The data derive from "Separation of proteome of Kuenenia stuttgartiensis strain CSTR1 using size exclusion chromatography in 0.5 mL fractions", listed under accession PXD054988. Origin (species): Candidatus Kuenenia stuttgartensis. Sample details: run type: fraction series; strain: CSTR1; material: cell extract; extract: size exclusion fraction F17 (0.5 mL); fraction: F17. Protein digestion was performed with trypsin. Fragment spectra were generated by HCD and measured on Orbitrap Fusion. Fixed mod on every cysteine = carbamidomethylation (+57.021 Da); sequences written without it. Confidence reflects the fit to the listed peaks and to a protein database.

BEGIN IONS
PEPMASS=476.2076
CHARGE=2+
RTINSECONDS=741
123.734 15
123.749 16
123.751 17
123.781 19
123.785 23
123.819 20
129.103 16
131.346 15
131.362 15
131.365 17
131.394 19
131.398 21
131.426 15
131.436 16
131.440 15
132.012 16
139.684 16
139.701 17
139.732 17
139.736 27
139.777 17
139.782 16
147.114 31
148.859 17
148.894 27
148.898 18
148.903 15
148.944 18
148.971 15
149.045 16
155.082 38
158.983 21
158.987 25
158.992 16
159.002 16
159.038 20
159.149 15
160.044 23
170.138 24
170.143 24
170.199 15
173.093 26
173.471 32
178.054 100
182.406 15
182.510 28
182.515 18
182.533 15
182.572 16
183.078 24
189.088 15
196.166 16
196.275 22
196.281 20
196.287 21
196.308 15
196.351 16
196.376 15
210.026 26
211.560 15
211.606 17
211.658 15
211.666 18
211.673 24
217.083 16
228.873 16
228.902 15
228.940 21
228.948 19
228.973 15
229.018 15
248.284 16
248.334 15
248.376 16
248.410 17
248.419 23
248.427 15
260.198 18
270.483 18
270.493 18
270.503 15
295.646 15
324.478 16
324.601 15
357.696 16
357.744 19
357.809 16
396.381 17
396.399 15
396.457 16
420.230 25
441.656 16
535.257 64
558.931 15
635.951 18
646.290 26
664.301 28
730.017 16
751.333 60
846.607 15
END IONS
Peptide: EASEDCLK
Confidence in the match: 90%
Mods: only the fixed ones
Explained intensity: 16%
Cleavages seen: 6 of 7
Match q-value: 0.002
Observed mass: 950.401 Da
Order not fixed by the main ion series: E1-A2
Peak identities:
- 147.114: y1
- 260.198: y2
- 420.230: y3
- 535.257: y4
- 664.301: y5
- 751.333: y6
- 129.103: y1-18
- 646.290: y5-18
- 183.078: b2-18
- 173.093: a2